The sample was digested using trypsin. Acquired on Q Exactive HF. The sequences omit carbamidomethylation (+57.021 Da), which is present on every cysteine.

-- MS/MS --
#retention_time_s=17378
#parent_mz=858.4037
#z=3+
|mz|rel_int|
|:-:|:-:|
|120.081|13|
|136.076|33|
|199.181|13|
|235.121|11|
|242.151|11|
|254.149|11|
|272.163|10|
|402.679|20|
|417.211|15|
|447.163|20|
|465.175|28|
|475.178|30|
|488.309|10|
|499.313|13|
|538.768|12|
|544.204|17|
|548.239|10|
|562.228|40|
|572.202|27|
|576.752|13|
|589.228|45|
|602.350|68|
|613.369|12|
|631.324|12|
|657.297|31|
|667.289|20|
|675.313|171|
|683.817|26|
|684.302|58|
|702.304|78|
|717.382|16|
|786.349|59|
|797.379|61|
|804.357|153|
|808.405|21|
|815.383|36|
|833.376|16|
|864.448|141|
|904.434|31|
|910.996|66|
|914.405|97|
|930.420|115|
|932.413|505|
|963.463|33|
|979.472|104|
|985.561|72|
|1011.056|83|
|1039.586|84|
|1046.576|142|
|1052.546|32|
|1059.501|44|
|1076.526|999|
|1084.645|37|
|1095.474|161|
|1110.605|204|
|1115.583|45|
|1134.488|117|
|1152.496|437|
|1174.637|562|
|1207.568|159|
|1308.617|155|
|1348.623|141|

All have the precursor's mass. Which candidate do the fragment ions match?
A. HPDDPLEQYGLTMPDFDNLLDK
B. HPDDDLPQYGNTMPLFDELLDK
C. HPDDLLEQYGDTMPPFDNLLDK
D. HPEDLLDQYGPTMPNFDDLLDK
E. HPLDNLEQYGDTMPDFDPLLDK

The peptide is HPDDPLEQYGLTMPDFDNLLDK (A). Totals of matched b and y ions: 21 for A, 3 for B, 6 for C, 8 for D and 2 for E.

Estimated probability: 99%
Fragment matches: 120.081 (F immonium), 136.076 (Y immonium), 235.121 (b2), 254.149 (int. GLT-H2O), 272.163 (int. GLT), 402.679 (b7++), 447.163 (b4-H2O), 465.175 (b4), 488.309 (y4), 538.768 (y9++), 548.239 (b9++), 562.228 (b5), 576.752 (b10++), 589.228 (int. PDFDN), 602.350 (y5), 657.297 (b6-H2O), 675.313 (b6), 683.817 (b12++), 717.382 (y6), 786.349 (b7-H2O), 804.357 (b7), 864.448 (y7), 914.405 (b8-H2O), 932.413 (b8), 979.472 (y8), 1059.501 (y9-NH3), 1076.526 (y9), 1095.474 (b9), 1134.488 (b10-H2O), 1152.496 (b10), 1207.568 (y10), 1308.617 (y11), 1348.623 (b12-H2O)